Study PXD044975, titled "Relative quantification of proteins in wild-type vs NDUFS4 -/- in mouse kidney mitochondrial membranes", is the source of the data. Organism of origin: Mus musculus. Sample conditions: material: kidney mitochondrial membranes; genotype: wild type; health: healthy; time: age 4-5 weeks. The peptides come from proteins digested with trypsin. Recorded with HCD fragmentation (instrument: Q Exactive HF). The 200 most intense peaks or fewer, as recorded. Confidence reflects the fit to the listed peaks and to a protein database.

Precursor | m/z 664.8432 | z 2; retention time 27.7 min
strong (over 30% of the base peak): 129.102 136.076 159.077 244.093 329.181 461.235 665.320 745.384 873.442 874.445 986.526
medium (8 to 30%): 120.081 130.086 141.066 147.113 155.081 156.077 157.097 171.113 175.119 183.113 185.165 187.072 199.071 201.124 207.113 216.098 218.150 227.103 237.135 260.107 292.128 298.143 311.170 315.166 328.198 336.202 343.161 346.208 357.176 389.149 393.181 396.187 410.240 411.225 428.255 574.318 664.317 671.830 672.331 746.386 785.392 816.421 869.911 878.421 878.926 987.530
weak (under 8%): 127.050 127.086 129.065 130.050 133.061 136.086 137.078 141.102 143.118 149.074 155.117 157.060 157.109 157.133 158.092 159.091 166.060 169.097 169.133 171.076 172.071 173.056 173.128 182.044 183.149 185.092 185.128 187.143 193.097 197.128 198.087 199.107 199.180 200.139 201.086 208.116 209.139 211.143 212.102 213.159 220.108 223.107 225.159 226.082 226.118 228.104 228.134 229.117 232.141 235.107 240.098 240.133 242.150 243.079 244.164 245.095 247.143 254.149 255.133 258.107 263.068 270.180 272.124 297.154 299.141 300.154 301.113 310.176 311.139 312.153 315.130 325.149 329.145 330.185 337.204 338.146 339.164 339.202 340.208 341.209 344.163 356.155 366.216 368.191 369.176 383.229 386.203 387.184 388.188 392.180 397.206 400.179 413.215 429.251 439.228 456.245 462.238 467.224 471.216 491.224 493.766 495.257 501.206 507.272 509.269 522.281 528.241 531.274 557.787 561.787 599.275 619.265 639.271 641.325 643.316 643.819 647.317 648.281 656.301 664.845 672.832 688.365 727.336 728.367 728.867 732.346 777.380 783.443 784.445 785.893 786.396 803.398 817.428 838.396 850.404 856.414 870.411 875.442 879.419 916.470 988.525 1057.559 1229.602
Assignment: VGN(+0.98)ALGAGNIDQAK [high, 99%]
Elemental formula: C55H93N17O21; Theoretical neutral mass: 1327.6732 Da; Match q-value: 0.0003; Protein match: Multidrug and toxin extrusion protein 1 (Slc47a1, Q8K0H1); Organism: Mus musculus
Assignments:
  129.102 a2
  130.086 y1-NH3
  147.113 y1
  157.097 b2
  200.139 y2-H2O
  201.124 y2-NH3
  218.150 y2
  242.150 int ALG
  244.093 int GN(+0.98)A
  245.095 int GN(+0.98)A iso1
  272.124 b3
  300.154 int N(+0.98)AL
  315.130 int DQA
  315.166 a4
  325.149 b4-H2O
  328.198 y3-H2O
  329.181 y3-NH3
  330.185 y3-NH3 iso1
  343.161 b4
  344.163 b4 iso1
  346.208 y3
  357.176 int IDQ
  456.245 b5
  461.235 y4
  462.238 y4 iso1
  471.216 int NIDQ
  493.766 y10²⁺
  495.257 b6-H2O
  574.318 y5
  641.325 b8
  664.845 parent²⁺
  688.365 y6
  745.384 y7
  746.386 y7 iso1
  816.421 y8
  817.428 y8 iso1
  856.414 y9-NH3
  873.442 y9
  874.445 y9 iso1
  875.442 y9 iso2
  986.526 y10
  987.530 y10 iso1
  988.525 y10 iso2
  1057.559 y11
  1229.602 y13